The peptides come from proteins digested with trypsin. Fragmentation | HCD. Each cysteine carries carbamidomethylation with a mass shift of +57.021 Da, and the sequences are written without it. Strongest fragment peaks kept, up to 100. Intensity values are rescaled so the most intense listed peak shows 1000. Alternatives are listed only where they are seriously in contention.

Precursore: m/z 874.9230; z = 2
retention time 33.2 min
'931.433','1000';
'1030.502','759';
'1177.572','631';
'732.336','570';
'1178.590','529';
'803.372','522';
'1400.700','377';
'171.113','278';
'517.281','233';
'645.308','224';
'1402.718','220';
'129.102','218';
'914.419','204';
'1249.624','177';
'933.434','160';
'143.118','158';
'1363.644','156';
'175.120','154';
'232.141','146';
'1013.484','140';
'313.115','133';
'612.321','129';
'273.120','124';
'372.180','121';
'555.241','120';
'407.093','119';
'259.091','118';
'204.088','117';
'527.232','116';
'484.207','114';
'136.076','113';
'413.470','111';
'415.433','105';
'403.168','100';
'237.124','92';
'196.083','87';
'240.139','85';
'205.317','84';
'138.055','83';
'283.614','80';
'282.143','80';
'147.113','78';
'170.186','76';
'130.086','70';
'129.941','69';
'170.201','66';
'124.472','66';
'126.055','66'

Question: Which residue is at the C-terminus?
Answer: Arginine, i.e. R.

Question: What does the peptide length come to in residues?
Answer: 18 residues in total.

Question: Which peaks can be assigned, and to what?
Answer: y1 at 175.120 | y2 at 232.141 | y7 at 645.308 | y8 at 732.336 | y9 at 803.372 | y10 at 931.433 | y11 at 1030.502 | y12 at 1177.572 | b2 at 171.113 | y10-NH3 at 914.419 | y11-NH3 at 1013.484 | b3-H2O at 282.143 | b5-NH3 at 484.207 | b6-NH3 at 555.241 | a2 at 143.118 | int(SNA) at 273.120

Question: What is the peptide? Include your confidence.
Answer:
1. GLESNAFVQASGNGANGR (99%)

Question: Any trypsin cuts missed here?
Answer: There are none.

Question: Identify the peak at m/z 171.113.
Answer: The peak at m/z 171.113 is assigned to b2, which represents the first 2 residues (GL), charge 1+.